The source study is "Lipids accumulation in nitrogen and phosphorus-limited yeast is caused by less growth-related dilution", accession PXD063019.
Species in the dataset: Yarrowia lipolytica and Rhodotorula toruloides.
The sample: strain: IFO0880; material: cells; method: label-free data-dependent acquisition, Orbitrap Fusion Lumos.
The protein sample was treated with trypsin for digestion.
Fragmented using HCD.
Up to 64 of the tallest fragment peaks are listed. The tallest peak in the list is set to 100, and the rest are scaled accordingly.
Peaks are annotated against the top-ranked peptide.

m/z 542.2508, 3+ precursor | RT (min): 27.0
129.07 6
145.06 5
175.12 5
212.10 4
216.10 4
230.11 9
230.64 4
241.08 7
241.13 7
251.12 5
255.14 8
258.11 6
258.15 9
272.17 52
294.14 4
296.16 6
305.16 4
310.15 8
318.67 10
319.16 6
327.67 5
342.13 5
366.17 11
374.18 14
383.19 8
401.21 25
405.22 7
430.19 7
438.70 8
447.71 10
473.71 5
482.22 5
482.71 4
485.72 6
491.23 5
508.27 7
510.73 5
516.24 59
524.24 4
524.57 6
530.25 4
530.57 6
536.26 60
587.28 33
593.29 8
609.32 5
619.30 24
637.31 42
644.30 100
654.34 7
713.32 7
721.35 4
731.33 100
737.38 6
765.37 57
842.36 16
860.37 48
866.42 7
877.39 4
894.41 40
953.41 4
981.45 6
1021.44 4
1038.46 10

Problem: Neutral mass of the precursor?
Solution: Evaluating 3 × (m/z − 1.00728) gives 1623.731 Da.

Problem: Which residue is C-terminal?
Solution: Arginine [R].

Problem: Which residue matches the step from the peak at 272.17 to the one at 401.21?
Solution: The two peaks differ by 129.04; this matches glutamate (E), residue mass 129.04.

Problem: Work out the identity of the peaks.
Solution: {"175.12": "y1 +R", "272.17": "y2 +P", "401.21": "y3 +E", "516.24": "y4 +D", "587.28": "y5 +A", "294.14": "y5++", "644.30": "y6 +G", "731.33": "y7 +S", "366.17": "y7++", "860.37": "y8 +E", "258.15": "b2 +TR", "405.22": "b3 +F", "536.26": "b4 +M", "637.31": "b5 +T", "319.16": "b5++", "765.37": "b6 +Q", "383.19": "b6++", "894.41": "b7 +E", "447.71": "b7++", "981.45": "b8 +S", "491.23": "b8++", "1038.46": "b9 +G", "255.14": "y2-NH3", "713.32": "y7-H2O", "842.36": "y8-H2O", "485.72": "y9-H2O++", "241.13": "b2-NH3", "619.30": "b5-H2O", "310.15": "b5-H2O++", "374.18": "b6-H2O++", "877.39": "b7-NH3", "438.70": "b7-H2O++", "482.22": "b8-H2O++", "482.71": "b8-NH3++", "1021.44": "b9-NH3", "510.73": "b9-H2O++", "508.27": "a4", "609.32": "a5", "737.38": "a6", "866.42": "a7", "129.07": "int(GA)", "145.06": "int(SG)", "212.10": "int(TQ-H2O)", "216.10": "int(SGA)", "230.11": "int(TQ)", "258.11": "int(QE)", "342.13": "int(DEP)"}

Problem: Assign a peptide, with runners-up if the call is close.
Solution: TRFMTQESGADEPR (99%)

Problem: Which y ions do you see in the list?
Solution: y1, y2, y3, y4, y5, y6, y7 and y8.